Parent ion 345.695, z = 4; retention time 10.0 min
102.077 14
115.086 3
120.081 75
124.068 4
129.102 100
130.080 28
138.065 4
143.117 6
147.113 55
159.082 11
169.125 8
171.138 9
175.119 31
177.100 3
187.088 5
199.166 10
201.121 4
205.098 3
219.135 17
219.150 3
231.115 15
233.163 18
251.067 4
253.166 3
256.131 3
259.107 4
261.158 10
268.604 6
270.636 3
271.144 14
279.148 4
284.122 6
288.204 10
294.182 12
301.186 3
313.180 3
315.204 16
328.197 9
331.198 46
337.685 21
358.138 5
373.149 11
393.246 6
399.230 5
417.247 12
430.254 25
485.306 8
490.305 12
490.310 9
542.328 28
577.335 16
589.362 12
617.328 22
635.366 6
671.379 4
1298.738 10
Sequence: HHNM[Oxidation]LLKPVFK
Estimated confidence: 0.95
Modifications: oxidation on M4
Chemical formula: C64H102N18O14S
Explained intensity: 43%
Cleavages seen: 7 of 10
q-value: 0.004
Observed mass: 1378.751 Da
Order taken from the database: L5-K7
What each peak is: 120.08 (immonium F) | 129.10 (y1-H2O) | 138.07 (b2^2+) | 147.11 (y1) | 268.60 (b4^2+) | 294.18 (y2) | 301.19 (y5-NH3^2+) | 331.20 (y8^3+) | 393.25 (y3) | 490.31 (y4) | 617.33 (b10^2+)

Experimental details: Digestion enzyme: trypsin.